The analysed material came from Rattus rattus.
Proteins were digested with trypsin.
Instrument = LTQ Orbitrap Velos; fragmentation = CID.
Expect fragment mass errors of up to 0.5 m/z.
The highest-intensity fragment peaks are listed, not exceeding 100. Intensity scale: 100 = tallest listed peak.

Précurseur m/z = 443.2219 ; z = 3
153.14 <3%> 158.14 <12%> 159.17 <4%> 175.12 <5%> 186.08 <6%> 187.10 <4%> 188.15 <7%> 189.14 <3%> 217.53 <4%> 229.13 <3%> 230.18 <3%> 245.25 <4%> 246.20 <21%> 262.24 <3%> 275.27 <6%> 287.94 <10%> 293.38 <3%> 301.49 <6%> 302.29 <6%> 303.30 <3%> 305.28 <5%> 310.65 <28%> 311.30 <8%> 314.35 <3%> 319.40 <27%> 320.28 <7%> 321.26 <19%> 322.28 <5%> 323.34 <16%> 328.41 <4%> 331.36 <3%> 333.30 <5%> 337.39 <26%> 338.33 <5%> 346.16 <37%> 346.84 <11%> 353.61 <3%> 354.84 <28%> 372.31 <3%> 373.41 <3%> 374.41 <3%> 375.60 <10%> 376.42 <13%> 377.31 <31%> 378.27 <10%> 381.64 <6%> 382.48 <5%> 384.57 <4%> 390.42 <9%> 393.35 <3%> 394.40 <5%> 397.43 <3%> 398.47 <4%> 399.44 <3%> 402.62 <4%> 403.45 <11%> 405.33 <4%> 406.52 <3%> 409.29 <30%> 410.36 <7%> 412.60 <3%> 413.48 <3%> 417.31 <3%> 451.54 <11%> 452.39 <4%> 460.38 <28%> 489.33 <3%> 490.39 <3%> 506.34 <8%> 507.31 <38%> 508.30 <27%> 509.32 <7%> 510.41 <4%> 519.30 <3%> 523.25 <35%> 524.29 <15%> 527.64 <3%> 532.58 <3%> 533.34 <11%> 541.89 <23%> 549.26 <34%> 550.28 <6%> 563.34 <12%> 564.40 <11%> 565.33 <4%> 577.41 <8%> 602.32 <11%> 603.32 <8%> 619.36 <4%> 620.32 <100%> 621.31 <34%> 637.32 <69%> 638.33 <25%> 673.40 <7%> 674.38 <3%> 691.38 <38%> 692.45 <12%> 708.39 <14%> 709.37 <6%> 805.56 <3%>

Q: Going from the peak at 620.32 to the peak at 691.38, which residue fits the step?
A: Measured gap 71.06 versus residue mass 71.04: a match to alanine (A).

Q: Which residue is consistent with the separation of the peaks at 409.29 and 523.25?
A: It works out to 113.96, which fits asparagine (N) (residue mass 114.04).

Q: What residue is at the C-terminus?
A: Arginine (R).

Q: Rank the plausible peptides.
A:
- (itraq8)-EDAANNYAR, probability 99%

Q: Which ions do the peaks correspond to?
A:
- 158.14: y1-NH3
- 175.12: y1
- 246.20: y2
- 319.40: y5 2+
- 337.39: b4-H2O 2+
- 346.16: b4 2+
- 354.84: y6 2+
- 390.42: y7 2+
- 403.45: b5 2+
- 409.29: y3
- 410.36: y3 M+1
- 460.38: b6 2+
- 523.25: y4
- 524.29: y4 M+1
- 541.89: b7 2+
- 549.26: b2
- 550.28: b2 M+1
- 602.32: b3-H2O
- 620.32: b3
- 621.31: b3 M+1
- 637.32: y5
- 638.33: y5 M+1
- 691.38: b4
- 692.45: b4 M+1
- 708.39: y6
- 709.37: y6 M+1